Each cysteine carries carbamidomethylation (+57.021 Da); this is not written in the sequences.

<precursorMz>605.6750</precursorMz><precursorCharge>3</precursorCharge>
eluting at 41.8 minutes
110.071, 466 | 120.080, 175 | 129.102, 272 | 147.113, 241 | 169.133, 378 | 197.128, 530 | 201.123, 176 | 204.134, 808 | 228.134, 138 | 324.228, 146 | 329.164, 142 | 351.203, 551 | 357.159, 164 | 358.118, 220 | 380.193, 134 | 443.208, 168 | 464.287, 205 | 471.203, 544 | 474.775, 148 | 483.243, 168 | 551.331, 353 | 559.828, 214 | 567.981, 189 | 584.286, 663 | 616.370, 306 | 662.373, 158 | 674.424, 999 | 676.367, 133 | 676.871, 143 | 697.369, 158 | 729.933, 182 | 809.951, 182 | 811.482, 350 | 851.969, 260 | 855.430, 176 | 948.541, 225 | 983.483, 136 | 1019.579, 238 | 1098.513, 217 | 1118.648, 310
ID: [Delta:H(2)C(2)]-LGCNLIVAHHPLIFGK [0.90]
Theoretical neutral mass: 1814.0025 Da
Mass error: +0.4 ppm
Bond coverage: 13 of 15
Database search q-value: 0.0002
Order taken from the database: L1-G2, P11-L12
Peak labels:
110.071, 466 "immonium H" | 120.080, 175 "immonium F" | 129.102, 272 "y1-H2O" | 147.113, 241 "y1" | 169.133, 378 "a2" | 197.128, 530 "b2" | 201.123, 176 "unassigned" | 204.134, 808 "y2" | 228.134, 138 "int NL" | 324.228, 146 "int PLI" | 329.164, 142 "a3" | 351.203, 551 "y3" | 357.159, 164 "b3" | 358.118, 220 "unassigned" | 380.193, 134 "unassigned" | 443.208, 168 "a4" | 464.287, 205 "y4" | 471.203, 544 "b4" | 474.775, 148 "y8^2+" | 483.243, 168 "unassigned" | 551.331, 353 "unassigned" | 559.828, 214 "y10^2+" | 567.981, 189 "unassigned" | 584.286, 663 "b5" | 616.370, 306 "y11^2+" | 662.373, 158 "unassigned" | 674.424, 999 "y6" | 676.367, 133 "b12^2+" | 676.871, 143 "b12^2+ isotope" | 697.369, 158 "b6" | 729.933, 182 "y13^2+" | 809.951, 182 "y14^2+" | 811.482, 350 "y7" | 851.969, 260 "unassigned" | 855.430, 176 "unassigned" | 948.541, 225 "y8" | 983.483, 136 "unassigned" | 1019.579, 238 "y9" | 1098.513, 217 "unassigned" | 1118.648, 310 "y10"

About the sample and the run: Species of origin: Prevotella intermedia ATCC 25611 = DSM 20706. The sample: strain: ATCC 25611; medium: brain-heart infusion and tryptic soy broth with hemin, vitamin K and cysteine; time: 24 h growth. Digestion was done with trypsin. Acquisition was done on Orbitrap Fusion Lumos.